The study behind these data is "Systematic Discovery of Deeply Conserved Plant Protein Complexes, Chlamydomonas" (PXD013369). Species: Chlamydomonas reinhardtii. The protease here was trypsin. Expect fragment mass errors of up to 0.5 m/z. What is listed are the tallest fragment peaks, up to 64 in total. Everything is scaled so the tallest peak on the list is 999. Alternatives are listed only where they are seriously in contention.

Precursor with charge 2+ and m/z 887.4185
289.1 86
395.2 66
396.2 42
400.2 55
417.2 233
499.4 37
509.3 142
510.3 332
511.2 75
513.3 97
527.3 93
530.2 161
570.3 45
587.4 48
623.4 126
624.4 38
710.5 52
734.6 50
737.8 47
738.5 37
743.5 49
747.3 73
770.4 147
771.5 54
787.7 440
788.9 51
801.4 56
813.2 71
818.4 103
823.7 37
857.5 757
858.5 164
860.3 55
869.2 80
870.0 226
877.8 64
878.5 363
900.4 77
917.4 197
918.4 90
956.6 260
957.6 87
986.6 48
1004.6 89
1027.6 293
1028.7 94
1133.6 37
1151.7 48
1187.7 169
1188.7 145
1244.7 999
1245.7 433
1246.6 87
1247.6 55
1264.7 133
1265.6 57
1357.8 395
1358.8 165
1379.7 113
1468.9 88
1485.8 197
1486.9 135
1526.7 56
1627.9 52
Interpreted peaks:
289.1 b2
395.2 y3
400.2 b3-NH3
417.2 b3
510.3 y4
511.2 y4 13C
513.3 b4-NH3
530.2 b4
570.3 b5-NH3
587.4 b5
623.4 y5
624.4 y5 13C
734.6 y13-H2O^2
743.5 y13^2
747.3 b6
770.4 y6
771.5 y6 13C
801.4 b7-NH3
818.4 b7
857.5 y7
858.5 y7 13C
878.5 parent-H2O^2
900.4 b8-NH3
917.4 b8
918.4 b8 13C
956.6 y8
957.6 y8 13C
986.6 b9-H2O
1004.6 b9
1027.6 y9
1028.7 y9 13C
1133.6 b10-H2O
1151.7 b10
1187.7 y10
1188.7 y10 13C
1244.7 y11
1245.7 y11 13C
1264.7 b11
1265.6 b11 13C
1357.8 y12
1358.8 y12 13C
1379.7 b12
1485.8 y13
1486.9 y13 13C
1526.7 b13
1627.9 b14
Peptide: C(cam)QQLGC(cam)AVSFIDFTK, 99%
Modifications: carbamidomethylation on C1 and carbamidomethylation on C6; Elemental formula: C77H120N20O24S2; Theoretical neutral mass: 1772.8226 Da; Share of listed intensity explained: 82%; Cleavages seen: 13 of 14; Order taken from the database: C1-Q2